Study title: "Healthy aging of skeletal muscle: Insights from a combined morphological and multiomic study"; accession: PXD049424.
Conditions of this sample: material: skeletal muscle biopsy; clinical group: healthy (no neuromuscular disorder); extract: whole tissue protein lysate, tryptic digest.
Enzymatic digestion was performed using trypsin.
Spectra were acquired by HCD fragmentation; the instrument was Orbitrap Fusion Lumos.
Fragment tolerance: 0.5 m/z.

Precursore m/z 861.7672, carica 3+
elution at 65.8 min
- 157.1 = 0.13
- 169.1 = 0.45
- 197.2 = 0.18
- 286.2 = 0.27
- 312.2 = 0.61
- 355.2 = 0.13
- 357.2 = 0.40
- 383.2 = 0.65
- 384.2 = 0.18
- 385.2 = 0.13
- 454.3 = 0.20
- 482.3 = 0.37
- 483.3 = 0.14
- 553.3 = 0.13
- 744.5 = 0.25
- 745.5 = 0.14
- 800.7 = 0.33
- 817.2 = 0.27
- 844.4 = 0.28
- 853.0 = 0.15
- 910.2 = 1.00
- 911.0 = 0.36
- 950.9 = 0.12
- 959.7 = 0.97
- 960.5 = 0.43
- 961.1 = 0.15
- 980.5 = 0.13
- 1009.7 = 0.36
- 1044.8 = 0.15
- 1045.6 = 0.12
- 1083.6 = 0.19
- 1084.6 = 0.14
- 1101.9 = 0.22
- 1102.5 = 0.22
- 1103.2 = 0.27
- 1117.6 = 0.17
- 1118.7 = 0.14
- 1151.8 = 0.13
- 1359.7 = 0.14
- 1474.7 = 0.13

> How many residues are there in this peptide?
It contains 25 residues.

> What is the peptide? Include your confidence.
{"LAPVDAVVGESADFECHVTGTQPIK": "99%"}

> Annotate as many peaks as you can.
a2 = 157.1; y3 = 357.2; b8^2 = 383.2; y12^3 = 454.3; y7 = 744.5; y7+i = 745.5; y23^3 = 800.7; y15^2 = 817.2; y17^2 = 910.2; y18-17^2 or y18-18^2 = 950.9; y18^2 = 959.7; y9 = 980.5; y20^2 = 1044.8; y10 = 1083.6; y10+i = 1084.6; y21^2 = 1102.5; y22^2 = 1151.8; y12 = 1359.7; y13 = 1474.7

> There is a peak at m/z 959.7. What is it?
The peak at m/z 959.7 belongs to y18^2, i.e. the last 18 residues (VGESADFECHVTGTQPIK), charge 2+.